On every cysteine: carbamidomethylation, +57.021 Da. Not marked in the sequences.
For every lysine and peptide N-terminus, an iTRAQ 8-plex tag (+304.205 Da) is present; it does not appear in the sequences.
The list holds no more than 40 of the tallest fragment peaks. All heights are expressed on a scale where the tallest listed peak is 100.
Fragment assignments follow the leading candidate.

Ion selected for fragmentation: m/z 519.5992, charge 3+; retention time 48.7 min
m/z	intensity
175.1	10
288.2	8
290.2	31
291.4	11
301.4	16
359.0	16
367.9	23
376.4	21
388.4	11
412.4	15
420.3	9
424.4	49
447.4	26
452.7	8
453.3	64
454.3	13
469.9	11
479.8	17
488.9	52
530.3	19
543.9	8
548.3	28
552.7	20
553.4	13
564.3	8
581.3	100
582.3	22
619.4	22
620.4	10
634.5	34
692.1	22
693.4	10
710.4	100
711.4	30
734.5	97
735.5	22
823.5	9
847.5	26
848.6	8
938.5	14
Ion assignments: y5+ (710.4), y4+ (581.3), b5+ (734.5), y3+ (453.3), b7++ (488.9), b6++ (424.4), b9++ (634.5), y2+ (290.2), y5+ isotope (711.4), b3+ (548.3), b2+ (447.4), b6+ (847.5), b5++ (367.9), b5+ isotope (735.5), y4+ isotope (582.3), b10++ (692.1), b4+ (619.4), b1+ (376.4), b3-H2O+ (530.3), y6++ (412.4), y7+ (938.5), y3+ isotope (454.3), y7++ (469.9), y1+ (175.1), b4+ isotope (620.4), y6+ (823.5), b8-H2O++ (543.9), y4-NH3+ (564.3), b6+ isotope (848.6)
Potential peptides:
1) AATADLEQYDR: 99%
Mods: only the fixed ones
Calculated mass: 1555.7785 Da
Precursor error: -1.8 ppm
Matched intensity: 87%
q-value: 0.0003
Order not shown by the fragments: none

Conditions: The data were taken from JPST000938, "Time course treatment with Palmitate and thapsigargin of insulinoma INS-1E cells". Organism of origin: Rattus rattus. Sample details: material: INS-1E insulinoma cells; strain: INS-1E. Enzymatic digestion was performed using trypsin. Instrument: LTQ Orbitrap Velos (fragmentation by CID). Expect fragment mass errors of up to 0.5 m/z.